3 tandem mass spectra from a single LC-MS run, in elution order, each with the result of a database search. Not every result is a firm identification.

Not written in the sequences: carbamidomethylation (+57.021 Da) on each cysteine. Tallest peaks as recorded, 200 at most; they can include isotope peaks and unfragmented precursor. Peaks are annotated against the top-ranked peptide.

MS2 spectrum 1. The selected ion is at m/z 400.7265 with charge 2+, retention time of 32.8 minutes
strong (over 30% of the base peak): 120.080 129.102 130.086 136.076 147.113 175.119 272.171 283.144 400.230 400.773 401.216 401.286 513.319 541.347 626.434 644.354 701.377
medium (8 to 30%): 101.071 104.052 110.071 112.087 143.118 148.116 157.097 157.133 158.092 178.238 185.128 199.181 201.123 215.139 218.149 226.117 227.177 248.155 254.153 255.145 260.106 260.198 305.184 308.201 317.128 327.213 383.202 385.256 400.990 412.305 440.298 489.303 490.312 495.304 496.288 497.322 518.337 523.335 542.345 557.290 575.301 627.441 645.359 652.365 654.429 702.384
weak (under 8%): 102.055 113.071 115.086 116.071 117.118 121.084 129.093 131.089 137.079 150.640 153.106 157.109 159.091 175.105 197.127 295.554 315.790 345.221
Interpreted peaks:
  175.119 y1 +R
  272.171 y2 +P
  385.256 y3 +I
  513.319 y4 +Q
  644.354 y5 +M
  701.377 y6 +G
  157.097 b2 +VG
  157.109 y1-H2O
  158.092 y1-NH3
  255.145 y2-NH3
  495.304 y4-H2O
  496.288 y4-NH3
  129.102 a2
  317.128 internal GMQ
  101.071 imm Q
  104.052 imm M
  112.087 imm R-NH3
  645.359 y5 isotope
  702.384 y6 isotope
Peptide matches:
#1 VGMQIPR	firm, 98%

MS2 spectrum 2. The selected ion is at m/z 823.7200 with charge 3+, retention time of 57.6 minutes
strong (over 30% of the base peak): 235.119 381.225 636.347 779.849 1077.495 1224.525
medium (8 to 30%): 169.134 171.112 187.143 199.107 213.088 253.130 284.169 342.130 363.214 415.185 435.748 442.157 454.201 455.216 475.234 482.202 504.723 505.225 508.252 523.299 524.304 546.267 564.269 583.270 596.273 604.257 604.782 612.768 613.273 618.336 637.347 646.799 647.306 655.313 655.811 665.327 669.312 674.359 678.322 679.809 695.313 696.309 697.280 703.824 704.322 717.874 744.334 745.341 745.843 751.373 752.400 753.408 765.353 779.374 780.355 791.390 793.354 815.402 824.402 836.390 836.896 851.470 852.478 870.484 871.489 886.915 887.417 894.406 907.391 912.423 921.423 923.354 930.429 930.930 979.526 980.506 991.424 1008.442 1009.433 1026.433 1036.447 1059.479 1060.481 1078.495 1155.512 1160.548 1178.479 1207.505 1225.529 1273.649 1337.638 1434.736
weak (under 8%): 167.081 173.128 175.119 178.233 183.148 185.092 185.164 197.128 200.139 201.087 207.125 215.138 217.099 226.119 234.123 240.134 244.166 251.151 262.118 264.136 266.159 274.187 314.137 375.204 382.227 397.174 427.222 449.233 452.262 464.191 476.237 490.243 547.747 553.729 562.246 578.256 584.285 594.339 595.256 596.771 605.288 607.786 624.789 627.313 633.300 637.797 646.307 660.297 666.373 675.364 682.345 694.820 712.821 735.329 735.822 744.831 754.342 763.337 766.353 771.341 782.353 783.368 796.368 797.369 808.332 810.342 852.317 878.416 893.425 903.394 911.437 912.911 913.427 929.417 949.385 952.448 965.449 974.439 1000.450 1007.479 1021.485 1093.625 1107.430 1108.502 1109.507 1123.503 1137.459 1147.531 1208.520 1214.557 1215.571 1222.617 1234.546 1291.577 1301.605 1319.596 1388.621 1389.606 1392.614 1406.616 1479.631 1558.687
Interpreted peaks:
  175.119 y1 +R
  564.269 y9^2+
  1214.557 y10 +S
  607.786 y10^2+
  1301.605 y11 +S
  1388.621 y12 +S
  694.820 y12^2+
  894.406 y15^2+ +REN
  1000.450 y17^2+ +PD
  171.112 b2 +VA
  682.345 b7
  991.424 y17-H2O^2+
  475.234 b9-H2O^2+
  200.139 a3
Peptide matches:
#1 VAGIEPDRENSSSHDNLKTDER	tentative, 45%
#2 other	tentative, 55%

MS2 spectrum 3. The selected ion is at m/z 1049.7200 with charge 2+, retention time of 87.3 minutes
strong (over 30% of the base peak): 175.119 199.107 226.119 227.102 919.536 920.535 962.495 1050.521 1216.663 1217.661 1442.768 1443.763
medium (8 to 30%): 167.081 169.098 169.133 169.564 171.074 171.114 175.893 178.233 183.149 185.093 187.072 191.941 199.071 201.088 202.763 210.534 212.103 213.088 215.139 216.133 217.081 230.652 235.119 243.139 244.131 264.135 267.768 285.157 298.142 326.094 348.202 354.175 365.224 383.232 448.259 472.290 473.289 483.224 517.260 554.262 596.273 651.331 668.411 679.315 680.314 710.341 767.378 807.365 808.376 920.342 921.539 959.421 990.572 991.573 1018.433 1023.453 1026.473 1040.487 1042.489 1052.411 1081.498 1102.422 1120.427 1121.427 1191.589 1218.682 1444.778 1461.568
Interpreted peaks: no ion series assigned
Peptide matches: not identified

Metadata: The biological material was derived from Mus musculus. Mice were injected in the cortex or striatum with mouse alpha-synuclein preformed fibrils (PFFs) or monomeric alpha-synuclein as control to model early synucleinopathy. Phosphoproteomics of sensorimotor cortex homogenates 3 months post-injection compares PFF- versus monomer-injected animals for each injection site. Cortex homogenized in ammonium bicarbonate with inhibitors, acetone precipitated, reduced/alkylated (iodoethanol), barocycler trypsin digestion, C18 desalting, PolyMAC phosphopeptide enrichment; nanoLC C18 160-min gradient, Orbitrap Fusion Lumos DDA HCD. Sample details: strain: C57; material: sensorimotor cortex homogenate; treatment: alpha-synuclein preformed fibrils; time: 3 months post-injection; extract: phosphopeptide enrichment (PolyMAC). The protein sample was treated with trypsin for digestion. The mass spectrometer used was Orbitrap Fusion Lumos, with HCD as the fragmentation method.